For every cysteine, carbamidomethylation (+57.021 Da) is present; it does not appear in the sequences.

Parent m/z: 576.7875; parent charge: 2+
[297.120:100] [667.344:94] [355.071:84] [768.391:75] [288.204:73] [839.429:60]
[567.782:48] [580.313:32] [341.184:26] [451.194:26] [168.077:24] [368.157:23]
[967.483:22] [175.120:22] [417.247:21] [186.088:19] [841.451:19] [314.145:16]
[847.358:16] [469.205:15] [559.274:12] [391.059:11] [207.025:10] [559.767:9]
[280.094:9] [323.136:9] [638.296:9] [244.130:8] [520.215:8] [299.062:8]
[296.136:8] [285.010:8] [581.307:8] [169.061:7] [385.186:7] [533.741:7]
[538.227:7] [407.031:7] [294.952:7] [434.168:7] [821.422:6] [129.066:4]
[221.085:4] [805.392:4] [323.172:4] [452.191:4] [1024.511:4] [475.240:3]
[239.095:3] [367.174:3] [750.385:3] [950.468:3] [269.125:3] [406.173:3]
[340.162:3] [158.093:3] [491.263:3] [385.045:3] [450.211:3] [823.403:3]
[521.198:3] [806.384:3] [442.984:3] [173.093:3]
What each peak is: 175.120 = y1; 288.204 = y2; 417.247 = y3; 580.313 = y4; 667.344 = y5; 768.391 = y6; 839.429 = y7; 967.483 = y8; 1024.511 = y9; 186.088 = b2; 314.145 = b3; 385.186 = b4; 750.385 = y6-H2O; 821.422 = y7-H2O; 950.468 = y8-NH3; 475.240 = y8-H2O++; 168.077 = b2-H2O; 169.061 = b2-NH3; 296.136 = b3-H2O; 297.120 = b3-NH3; 367.174 = b4-H2O; 368.157 = b4-NH3; 469.205 = b5-NH3; 847.358 = b8-H2O; 158.093 = a2; 567.782 = p-H2O++; 173.093 = internal AT
Proposed sequence: QGQATSYEIR, probability 0.99
PTMs: none
Calculated mass: 1151.5571 Da
Error: +2.9 ppm
Share of listed intensity explained: 67%
From protein: Calcium-activated chloride channel regulator 2 (CLCA2, Q9UQC9)
Residues: 794-803
Species: Homo sapiens
Order taken from the database: none

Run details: Biological source: Homo sapiens. Acquired with HCD fragmentation.